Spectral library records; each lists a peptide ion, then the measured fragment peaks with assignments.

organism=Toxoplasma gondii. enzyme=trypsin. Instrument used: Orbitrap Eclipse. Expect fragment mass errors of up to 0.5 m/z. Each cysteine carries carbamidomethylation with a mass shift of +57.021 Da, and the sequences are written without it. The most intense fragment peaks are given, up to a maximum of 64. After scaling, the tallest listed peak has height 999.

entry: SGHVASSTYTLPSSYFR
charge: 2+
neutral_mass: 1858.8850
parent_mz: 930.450
mz: [110.01, 175.16, 237.18, 264.15, 282.16, 283.16, 314.17, 353.21, 381.25, 382.22, 424.18, 452.30, 453.22, 521.30, 539.38, 540.29, 608.38, 626.32, 689.64, 709.41, 727.39, 739.42, 756.50, 757.48, 758.59, 858.72, 859.54, 869.61, 870.58, 872.62, 890.53, 898.74, 912.64, 913.83, 921.73, 922.54, 970.63, 971.60, 973.69, 988.25, 991.60, 1086.65, 1087.59, 1104.62, 1105.74, 1133.74, 1134.68, 1139.41, 1234.74, 1235.76, 1236.76, 1321.82, 1322.82, 1323.77, 1408.84, 1409.80, 1410.94, 1461.85, 1479.85, 1480.88, 1481.91, 1578.90, 1579.86, 1580.91]
intensity: [239, 97, 115, 108, 999, 155, 58, 214, 472, 115, 88, 394, 79, 101, 143, 72, 67, 64, 81, 87, 85, 71, 558, 235, 55, 172, 87, 145, 76, 99, 64, 96, 141, 90, 270, 84, 216, 147, 134, 72, 76, 54, 67, 101, 86, 199, 115, 134, 183, 123, 62, 244, 221, 87, 427, 381, 116, 58, 655, 704, 247, 144, 221, 81]
label: [null, "y1", null, "b3-H2O", "b3", null, null, "a4", "b4", "b4 13C", null, "b5", "b5 13C", "b6-H2O", "b6", null, "b7-H2O", "b7", null, "b8-H2O", "b8", "y6-NH3", "y6", "y6 13C", null, "y15++", null, "y7", "y7 13C", null, "b9", null, null, null, "parent-H2O++", null, "y8", "y8 13C", null, null, "b10", "b11-H2O", "b11-NH3", "b11", "b11 13C", "y9", "y9 13C", null, "y10", "y10 13C", null, "y11", "y11 13C", null, "y12", "y12 13C", null, "y13-H2O", "y13", "y13 13C", null, "y14", null, null]
Est. probability: 99%

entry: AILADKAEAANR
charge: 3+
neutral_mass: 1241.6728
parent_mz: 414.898
mz: [86.07, 87.12, 102.04, 110.06, 129.11, 130.07, 143.18, 147.08, 155.08, 157.15, 158.05, 173.12, 175.15, 183.26, 185.12, 197.18, 201.09, 211.15, 215.12, 225.16, 226.15, 242.17, 244.19, 260.21, 315.23, 344.82, 352.24, 353.16, 357.49, 366.34, 370.24, 371.28, 375.29, 380.32, 383.26, 388.29, 397.42, 431.29, 444.25, 470.42, 471.40, 473.44, 483.38, 498.33, 499.33, 500.26, 501.31, 504.35, 516.34, 529.59, 560.28, 575.41, 588.35, 599.52, 600.37, 612.35, 629.45, 630.39, 631.36, 632.39, 660.42, 714.55, 715.50, 758.51]
intensity: [999, 109, 191, 86, 425, 193, 89, 213, 194, 465, 128, 737, 249, 78, 161, 75, 404, 133, 86, 78, 114, 180, 131, 126, 80, 78, 81, 108, 124, 943, 362, 211, 501, 102, 69, 172, 85, 140, 76, 113, 123, 106, 74, 119, 263, 90, 72, 128, 248, 107, 234, 127, 88, 82, 83, 112, 678, 86, 330, 111, 85, 184, 109, 143]
label: ["immonium L/I", null, null, null, null, null, null, null, null, "a2 or y1-H2O", null, null, "y1", null, "b2", null, null, null, null, null, null, null, null, null, null, null, null, null, null, null, null, null, null, "y7++", null, null, null, "y4", null, null, null, "y9++", null, null, null, null, null, null, null, null, "y5", null, null, null, null, "b6", null, null, "y6", "y6 13C", null, null, null, null]
Est. probability: 99%

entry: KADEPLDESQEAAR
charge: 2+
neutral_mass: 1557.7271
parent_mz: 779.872
mz: [110.07, 129.14, 175.17, 183.19, 200.19, 269.21, 297.24, 315.17, 316.18, 317.20, 381.24, 416.24, 426.23, 427.17, 444.27, 445.25, 548.42, 557.06, 558.45, 605.50, 608.49, 613.47, 615.47, 623.33, 626.42, 633.40, 654.48, 658.45, 661.46, 665.40, 668.50, 683.42, 684.40, 688.27, 692.62, 694.43, 702.51, 713.47, 715.59, 716.65, 735.51, 736.55, 747.52, 751.54, 761.53, 762.50, 769.50, 770.74, 771.41, 772.07, 790.47, 791.41, 905.48, 906.46, 1018.62, 1115.65, 1116.62, 1226.69, 1244.67, 1245.66, 1359.75, 1360.80, 1430.79, 1431.78]
intensity: [65, 285, 115, 60, 100, 47, 49, 167, 49, 91, 62, 91, 122, 72, 228, 48, 52, 83, 171, 88, 48, 52, 46, 53, 60, 64, 58, 86, 125, 83, 104, 79, 48, 70, 60, 51, 64, 65, 136, 75, 56, 46, 111, 51, 154, 157, 115, 174, 223, 94, 300, 74, 215, 80, 88, 999, 466, 54, 176, 94, 222, 117, 179, 128]
label: [null, null, "y1", "b2-NH3", "b2", null, "b3-H2O", "b3", null, "y3", null, "a4", "b4-H2O", null, "b4", "b4 13C", null, null, "y10++", null, null, null, null, null, "a6", null, "b6", null, "y6", null, null, null, null, null, null, null, null, null, null, null, null, null, null, "b7-H2O", null, null, "b7", "parent-H2O++", null, null, "y7", "y7 13C", "y8", "y8 13C", "y9", "y10", "y10 13C", "y11-H2O", "y11", "y11 13C", "y12", "y12 13C", "y13", "y13 13C"]
Est. probability: 99%

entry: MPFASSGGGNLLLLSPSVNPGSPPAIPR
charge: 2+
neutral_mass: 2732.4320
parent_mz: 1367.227
mz: [175.08, 272.25, 316.23, 376.27, 385.33, 447.34, 534.40, 553.42, 603.35, 633.38, 650.44, 651.42, 660.40, 712.45, 737.48, 764.52, 775.42, 794.52, 807.62, 860.48, 871.49, 888.42, 889.46, 891.59, 892.60, 906.47, 907.46, 984.55, 985.63, 991.58, 1001.59, 1002.61, 1005.63, 1006.71, 1019.53, 1020.51, 1087.08, 1104.66, 1105.71, 1114.65, 1115.64, 1132.67, 1133.67, 1191.74, 1227.86, 1238.43, 1245.94, 1270.81, 1288.79, 1289.80, 1290.76, 1323.75, 1358.86, 1375.87, 1376.87, 1377.82, 1488.99, 1490.01, 1491.00, 1602.07, 1603.05, 1604.06, 1715.14, 1716.13]
intensity: [86, 315, 140, 158, 102, 103, 95, 93, 93, 110, 748, 224, 91, 90, 99, 100, 88, 110, 90, 86, 99, 159, 114, 653, 295, 142, 109, 136, 85, 111, 229, 146, 311, 181, 201, 114, 115, 131, 128, 117, 126, 178, 110, 92, 123, 86, 121, 95, 999, 588, 149, 89, 148, 975, 655, 140, 542, 482, 124, 415, 369, 130, 218, 253]
label: ["y1", "y2", null, "b3", "y3", "b4", "b5", "y5", "b6-H2O", "y6-NH3", "y6", "y6 13C", "b7-H2O", null, "y7", "a9", "b9-NH3", "y8", null, null, null, "b10-H2O", null, "y9", "y9 13C", "b10", null, null, null, "a11", "b11-H2O", null, "y10", "y10 13C", "b11", "b11 13C", null, "y11 or a12", null, "b12-H2O", "b12-NH3", "b12", "b12 13C", "y12", "b13-H2O", null, null, "y13-H2O", "y13", "y13 13C", null, null, null, "y14", "y14 13C", null, "y15", "y15 13C", null, "y16", "y16 13C", null, "y17", "y17 13C"]
Est. probability: 99%